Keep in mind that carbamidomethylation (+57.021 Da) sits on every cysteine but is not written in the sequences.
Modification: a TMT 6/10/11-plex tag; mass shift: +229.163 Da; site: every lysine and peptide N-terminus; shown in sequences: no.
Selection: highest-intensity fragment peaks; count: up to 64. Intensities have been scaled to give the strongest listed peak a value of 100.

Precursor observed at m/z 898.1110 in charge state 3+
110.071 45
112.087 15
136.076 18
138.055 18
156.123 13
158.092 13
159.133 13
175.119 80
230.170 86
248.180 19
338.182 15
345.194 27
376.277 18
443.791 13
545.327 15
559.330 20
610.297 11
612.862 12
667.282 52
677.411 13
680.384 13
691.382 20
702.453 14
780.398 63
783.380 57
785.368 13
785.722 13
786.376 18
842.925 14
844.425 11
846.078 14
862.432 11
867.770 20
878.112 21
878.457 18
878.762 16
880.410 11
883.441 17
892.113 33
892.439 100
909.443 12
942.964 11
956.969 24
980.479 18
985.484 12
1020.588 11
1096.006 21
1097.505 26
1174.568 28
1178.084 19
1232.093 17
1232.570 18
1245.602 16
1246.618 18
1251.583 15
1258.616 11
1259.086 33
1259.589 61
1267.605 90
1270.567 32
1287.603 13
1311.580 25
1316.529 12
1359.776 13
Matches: {"DKLAACLEGNCAEGLGTNYR plus a sodium ion in place of a proton (+21.982 Da), site not determined": "fairly confident"}
Protein's organism: Homo sapiens
Labelled peaks:
110.071 45 unknown
112.087 15 immonium R-NH3
136.076 18 immonium Y
138.055 18 unknown
156.123 13 unknown
158.092 13 y1-NH3+
159.133 13 unknown
175.119 80 y1+
230.170 86 intact tag
248.180 19 unknown
338.182 15 y2+
345.194 27 b1+
376.277 18 unknown
443.791 13 b4++
545.327 15 unknown
559.330 20 b6++
610.297 11 y5+
612.862 12 unknown
667.282 52 unknown
677.411 13 unknown
680.384 13 unknown
691.382 20 b8++
702.453 14 b2+
780.398 63 y7+
783.380 57 y19+++
785.368 13 unknown
785.722 13 unknown
786.376 18 unknown
842.925 14 unknown
844.425 11 unknown
846.078 14 unknown
862.432 11 unknown
867.770 20 unknown
878.112 21 unknown
878.457 18 unknown
878.762 16 unknown
880.410 11 unknown
883.441 17 b12-H2O++
892.113 33 prec-H2O+++
892.439 100 b12++
909.443 12 y8+
942.964 11 unknown
956.969 24 b13++
980.479 18 y9+
985.484 12 b14++
1020.588 11 unknown
1096.006 21 unknown
1097.505 26 unknown
1174.568 28 y19++
1178.084 19 b18++
1232.093 17 unknown
1232.570 18 unknown
1245.602 16 unknown
1246.618 18 unknown
1251.583 15 unknown
1258.616 11 unknown
1259.086 33 unknown
1259.589 61 b19++
1267.605 90 unknown
1270.567 32 unknown
1287.603 13 unknown
1311.580 25 y12+
1316.529 12 unknown
1359.776 13 unknown

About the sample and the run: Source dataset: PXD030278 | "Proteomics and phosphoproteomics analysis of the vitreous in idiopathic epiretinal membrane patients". Organism(s): Homo sapiens. The study characterizes the vitreous proteome and phosphoproteome of patients with idiopathic epiretinal membrane, compared with patients with idiopathic macular hole as controls, to find fibrosis-related biomarkers and therapeutic targets. Samples were TMT-labelled and pooled, with parallel reaction monitoring used for verification. Sample conditions: material: vitreous humor. Proteins were proteolysed with trypsin. Note that the data were acquired on Orbitrap Exploris 480 with HCD fragmentation.